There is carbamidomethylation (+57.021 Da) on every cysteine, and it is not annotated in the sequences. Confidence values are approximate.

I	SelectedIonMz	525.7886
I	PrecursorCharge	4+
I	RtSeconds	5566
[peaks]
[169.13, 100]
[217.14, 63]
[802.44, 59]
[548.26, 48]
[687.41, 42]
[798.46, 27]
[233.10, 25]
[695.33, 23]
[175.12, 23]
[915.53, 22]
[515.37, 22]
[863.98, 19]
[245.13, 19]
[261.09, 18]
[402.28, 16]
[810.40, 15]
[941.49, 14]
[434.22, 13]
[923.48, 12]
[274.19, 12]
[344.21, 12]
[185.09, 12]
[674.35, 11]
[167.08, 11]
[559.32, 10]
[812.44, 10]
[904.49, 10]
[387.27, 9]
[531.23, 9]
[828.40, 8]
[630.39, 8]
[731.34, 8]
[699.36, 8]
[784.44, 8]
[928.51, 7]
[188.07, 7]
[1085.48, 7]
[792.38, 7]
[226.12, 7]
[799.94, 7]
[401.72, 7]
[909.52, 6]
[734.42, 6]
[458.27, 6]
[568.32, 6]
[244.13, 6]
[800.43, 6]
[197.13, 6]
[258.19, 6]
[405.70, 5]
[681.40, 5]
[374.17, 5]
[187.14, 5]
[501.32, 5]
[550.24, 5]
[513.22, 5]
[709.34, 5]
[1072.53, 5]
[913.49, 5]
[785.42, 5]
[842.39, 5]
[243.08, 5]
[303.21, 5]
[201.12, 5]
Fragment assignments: internal-PV-CO at 169.13; a2+ at 217.14; y7+ at 802.44; y6+ at 687.41; y15++ at 798.46; internal-ME-CO at 233.10; y8+ at 915.53; y4+ at 515.37; y16++ at 863.98; b2+ at 245.13; internal-ME at 261.09; y3+ at 402.28; y6++ at 344.21; y5+ at 630.39; y17++ at 928.51; y7++ at 401.72; y8++ at 458.27; internal-PV at 197.13; y4++ at 258.19; b3+ at 374.17; b10+ at 1072.53; internal-ME-H2O at 243.08; y2+ at 303.21; internal-VT at 201.12
Candidate sequences:
1. LMEMGGRPVTLLDGDIVRK	very high, 99%
PTMs: none | Formula: C90H158N26O27S2 | Theoretical neutral mass: 2099.1231 Da | Precursor error: +1.0 ppm | Bonds covered: 11 of 18 | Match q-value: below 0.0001 | Protein match: Adenylyl-sulfate kinase (sat, Q5LV02) | Neutral mass: 2099.125 Da | Order not fixed by the main ion series: L1-M2, G5-T10, R18-K19

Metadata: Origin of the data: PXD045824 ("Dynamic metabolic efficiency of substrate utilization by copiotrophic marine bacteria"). Species in the dataset: Alteromonas macleodii and Ruegeria pomeroyi DSS-3. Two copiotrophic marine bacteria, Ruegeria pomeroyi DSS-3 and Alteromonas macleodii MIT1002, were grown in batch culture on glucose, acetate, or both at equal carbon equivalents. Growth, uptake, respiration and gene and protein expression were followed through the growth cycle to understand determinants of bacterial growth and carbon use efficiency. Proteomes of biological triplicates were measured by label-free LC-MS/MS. The sample: strain: DSS-3; material: cells; medium: glucose + acetate. Proteolysis was carried out with trypsin. Recorded on Orbitrap Fusion.